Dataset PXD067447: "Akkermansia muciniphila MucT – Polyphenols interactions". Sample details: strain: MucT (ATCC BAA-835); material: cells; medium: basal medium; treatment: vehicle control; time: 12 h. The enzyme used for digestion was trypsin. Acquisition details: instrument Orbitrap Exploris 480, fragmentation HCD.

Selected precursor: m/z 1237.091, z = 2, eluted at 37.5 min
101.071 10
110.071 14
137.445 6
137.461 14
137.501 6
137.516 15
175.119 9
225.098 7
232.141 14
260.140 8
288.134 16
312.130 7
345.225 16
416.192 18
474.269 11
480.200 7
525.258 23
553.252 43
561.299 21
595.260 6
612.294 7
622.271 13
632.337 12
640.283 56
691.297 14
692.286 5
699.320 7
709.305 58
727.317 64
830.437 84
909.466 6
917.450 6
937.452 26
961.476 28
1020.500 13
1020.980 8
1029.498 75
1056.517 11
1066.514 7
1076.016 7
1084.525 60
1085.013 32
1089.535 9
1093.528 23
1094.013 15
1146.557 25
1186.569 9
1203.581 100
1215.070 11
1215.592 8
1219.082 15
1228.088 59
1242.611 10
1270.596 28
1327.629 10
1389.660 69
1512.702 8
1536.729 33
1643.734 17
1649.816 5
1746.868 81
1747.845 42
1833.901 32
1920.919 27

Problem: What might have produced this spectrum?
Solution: TWQHSSPLFWGGQMPTASELGR
How sure: very high, 99%
Also possible: none

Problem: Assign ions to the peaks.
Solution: 1203.581 = y(12) | 830.437 = y(8) | 1746.868 = y(16) | 1029.498 = y(19)²⁺ | 1389.660 = y(13) | 727.317 = b(6) | 1084.525 = b(9) | 1228.088 = parent-H2O²⁺ | 709.305 = b(6)-H2O | 640.283 = b(5) | 553.252 = b(4) | 1536.729 = y(14) | 1833.901 = y(17) | 1085.013 = y(20)-NH3²⁺ | 1270.596 = b(10) | 961.476 = y(9) | 1920.919 = y(18) | 937.452 = b(8) | 1146.557 = y(11) | 1093.528 = y(20)²⁺ | 525.258 = a(4) | 561.299 = y(5) | 416.192 = b(3) | 1643.734 = b(14) | 288.134 = b(2) | 345.225 = y(3) | 110.071 = immonium H | 232.141 = y(2) | 622.271 = b(5)-H2O | 1020.500 = y(19)-H2O²⁺ | 632.337 = y(6) | 474.269 = y(4) | 1327.629 = b(11) | 1242.611 = a(10) | 101.071 = immonium Q | 1089.535 = y(10) | 1186.569 = y(21)²⁺ | 175.119 = y(1) | 1020.980 = y(19)-NH3²⁺ | 260.140 = a(2) | 1512.702 = b(13) | 225.098 = int HS | 612.294 = a(5) | 699.320 = a(6) | 1066.514 = b(9)-H2O | 312.130 = int HSS | 917.450 = y(17)²⁺ | 1649.816 = y(15)

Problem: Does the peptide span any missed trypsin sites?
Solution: No missed cleavages.

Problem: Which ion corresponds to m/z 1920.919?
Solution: The ion observed at m/z 1920.919 is y(18). It represents the last 18 residues (SSPLFWGGQMPTASELGR), charge 1+.